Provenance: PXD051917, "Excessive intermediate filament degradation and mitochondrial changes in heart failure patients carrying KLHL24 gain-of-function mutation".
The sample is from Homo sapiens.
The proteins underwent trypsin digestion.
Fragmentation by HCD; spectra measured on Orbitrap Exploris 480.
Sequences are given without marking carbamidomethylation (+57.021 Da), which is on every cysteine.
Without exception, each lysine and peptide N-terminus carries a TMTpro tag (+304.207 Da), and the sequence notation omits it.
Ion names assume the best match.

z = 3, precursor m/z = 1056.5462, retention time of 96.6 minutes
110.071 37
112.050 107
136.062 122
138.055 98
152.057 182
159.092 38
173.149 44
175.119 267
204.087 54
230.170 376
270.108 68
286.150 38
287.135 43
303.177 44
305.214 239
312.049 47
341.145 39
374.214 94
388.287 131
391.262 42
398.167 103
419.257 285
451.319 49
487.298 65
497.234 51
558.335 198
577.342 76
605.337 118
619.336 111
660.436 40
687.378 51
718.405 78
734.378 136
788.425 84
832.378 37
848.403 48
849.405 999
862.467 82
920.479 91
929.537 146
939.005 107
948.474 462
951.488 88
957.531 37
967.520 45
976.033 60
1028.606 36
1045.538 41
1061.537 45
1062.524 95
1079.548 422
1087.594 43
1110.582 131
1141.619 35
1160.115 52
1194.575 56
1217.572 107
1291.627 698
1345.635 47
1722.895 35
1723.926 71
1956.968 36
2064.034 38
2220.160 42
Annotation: 159.092 W immonium; 175.119 y1; 270.108 int PGD; 286.150 y2-17; 303.177 y2; 305.214 whole tag; 341.145 int PDQ; 374.214 y3; 391.262 a1; 398.167 int PGDQ; 419.257 b1; 487.298 y4; 497.234 int PGDQV; 558.335 y5; 577.342 a2; 605.337 b2; 660.436 int QVK; 687.378 y6; 734.378 b3; 788.425 y7; 832.378 b4-17; 849.405 b4; 862.467 y12^2; 920.479 a5; 929.537 int PGDQVK; 939.005 b11^2; 948.474 b5; 951.488 y8; 967.520 y14-17^2; 976.033 y14^2; 1061.537 y9-18; 1062.524 y9-17; 1079.548 y9; 1110.582 y17^2; 1160.115 y18^2; 1194.575 y10; 1217.572 b8; 1291.627 y11; 1345.635 b9; 1723.926 y12; 2220.160 y17
Shortlist: {"NWEDVPGDQVKPDQYTEALAQR": "secure"}
Molecular formula: C127[13C]14H217N33[15N]4O45
Mass error: -0.4 ppm
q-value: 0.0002
From protein: Myomegalin (PDE4DIP, Q5VU43)
Position in protein: 150-171
Observed mass: 3166.617 Da